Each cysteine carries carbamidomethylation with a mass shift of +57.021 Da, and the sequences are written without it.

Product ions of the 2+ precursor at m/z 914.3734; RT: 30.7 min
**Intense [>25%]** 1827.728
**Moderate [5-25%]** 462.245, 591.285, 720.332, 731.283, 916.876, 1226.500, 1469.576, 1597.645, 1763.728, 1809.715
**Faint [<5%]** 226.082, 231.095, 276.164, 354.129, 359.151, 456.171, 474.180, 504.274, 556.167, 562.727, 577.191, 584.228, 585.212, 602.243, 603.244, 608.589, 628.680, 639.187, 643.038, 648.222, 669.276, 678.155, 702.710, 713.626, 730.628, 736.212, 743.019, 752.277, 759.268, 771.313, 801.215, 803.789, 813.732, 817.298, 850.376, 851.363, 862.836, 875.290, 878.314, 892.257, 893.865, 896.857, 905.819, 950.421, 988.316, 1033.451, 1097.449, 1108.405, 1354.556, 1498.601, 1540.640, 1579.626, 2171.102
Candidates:
  TEGADQEM(ox)TEEEWTR [99%]
Mods: oxidation on M8
Precursor error: +3.1 ppm
Backbone bonds with an ion: 11 of 14
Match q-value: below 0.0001
Observed mass: 1826.732 Da
Order taken from the database: T1-E2, T9-E10, T14-R15
Marked peaks: 231.095 (b2), 276.164 (y2), 359.151 (b4), 456.171 (b5-H2O), 462.245 (y3), 474.180 (b5), 584.228 (b6-H2O), 585.212 (b6-NH3), 591.285 (y4), 602.243 (b6), 669.276 (y10-NH3^2+), 720.332 (y5), 731.283 (b7), 878.314 (b8), 950.421 (y7), 1033.451 (y8-CH4SO), 1097.449 (y8), 1108.405 (b10), 1226.500 (y9), 1354.556 (y10), 1469.576 (y11), 1540.640 (y12), 1579.626 (y13-H2O), 1597.645 (y13), 1827.728 (p)

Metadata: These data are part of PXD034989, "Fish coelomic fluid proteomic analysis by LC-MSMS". The protein sample was treated with trypsin for digestion. The spectra were recorded on timsTOF Pro.